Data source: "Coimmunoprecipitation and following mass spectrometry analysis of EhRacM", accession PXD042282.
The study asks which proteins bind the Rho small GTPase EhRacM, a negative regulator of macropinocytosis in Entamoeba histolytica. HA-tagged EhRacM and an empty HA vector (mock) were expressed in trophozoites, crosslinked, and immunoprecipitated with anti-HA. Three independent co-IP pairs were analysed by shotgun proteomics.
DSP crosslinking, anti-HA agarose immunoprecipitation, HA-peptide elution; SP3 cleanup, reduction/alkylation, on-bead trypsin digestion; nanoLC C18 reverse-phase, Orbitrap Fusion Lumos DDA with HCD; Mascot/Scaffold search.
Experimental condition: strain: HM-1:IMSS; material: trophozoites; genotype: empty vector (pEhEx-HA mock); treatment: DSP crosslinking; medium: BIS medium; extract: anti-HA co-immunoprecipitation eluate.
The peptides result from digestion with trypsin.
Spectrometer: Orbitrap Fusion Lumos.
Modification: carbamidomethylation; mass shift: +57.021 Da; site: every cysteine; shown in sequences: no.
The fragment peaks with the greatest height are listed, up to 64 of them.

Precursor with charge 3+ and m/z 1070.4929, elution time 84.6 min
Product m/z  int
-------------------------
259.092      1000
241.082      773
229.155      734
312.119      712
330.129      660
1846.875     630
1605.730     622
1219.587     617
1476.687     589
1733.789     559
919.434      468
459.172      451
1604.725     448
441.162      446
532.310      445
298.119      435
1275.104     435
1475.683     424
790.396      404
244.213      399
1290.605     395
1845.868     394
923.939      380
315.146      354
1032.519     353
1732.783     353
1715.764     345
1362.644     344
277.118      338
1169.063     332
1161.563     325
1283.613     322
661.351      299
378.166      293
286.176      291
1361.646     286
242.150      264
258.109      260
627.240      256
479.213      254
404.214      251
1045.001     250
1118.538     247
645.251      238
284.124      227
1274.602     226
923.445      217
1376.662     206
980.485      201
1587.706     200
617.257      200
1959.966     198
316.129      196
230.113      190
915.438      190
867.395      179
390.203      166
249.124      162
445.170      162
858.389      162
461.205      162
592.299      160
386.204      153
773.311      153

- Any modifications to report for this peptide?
  Modifications to report: none.

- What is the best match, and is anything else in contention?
  EAEEWQTTFEILQENAEEIEEEKQEK [90%]; or EEAEWQTTFEILQENAEEIEEEKQEK [5%]

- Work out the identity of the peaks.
  404.214 (y3+); 532.310 (y4+); 661.351 (y5+); 790.396 (y6+); 919.434 (y7+); 1032.519 (y8+); 1161.563 (y9+); 1290.605 (y10+); 1361.646 (y11+); 1475.683 (y12+); 1604.725 (y13+); 1732.783 (y14+); 1845.868 (y15+); 923.445 (y15++); 330.129 (b3+); 459.172 (b4+); 645.251 (b5+); 773.311 (b6+); 1605.730 (b13+); 386.204 (y3-H2O+); 1715.764 (y14-NH3+); 858.389 (y14-NH3++); 1274.602 (y21-NH3++); 312.119 (b3-H2O+); 441.162 (b4-H2O+); 627.240 (b5-H2O+); 617.257 (a5+); 230.113 (QT internal); 241.082 (EE-H2O internal); 242.150 (LQ internal); 249.124 (TF internal); 258.109 (QE internal); 259.092 (EE internal); 277.118 (FE internal); 298.119 (EW-H2O internal); 315.146 (WQ internal); 316.129 (EW internal); 378.166 (TFE internal); 390.203 (FEI internal); 445.170 (EEW internal); 479.213 (TTFE internal); 923.939 (y15++ M+1); 1275.104 (y21-NH3++ M+1); 1362.644 (y11+ M+1); 1476.687 (y12+ M+1); 1733.789 (y14+ M+1); 1846.875 (y15+ M+1)

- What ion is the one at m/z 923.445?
  mz=923.445; ion=y15++; description=the last 15 residues (LQENAEEIEEEKQEK), charge 2+

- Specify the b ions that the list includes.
  b3, b4, b5, b6 and b13.

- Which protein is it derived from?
  Coronin (EHI_122800, C4M5M6), residues 554 to 579.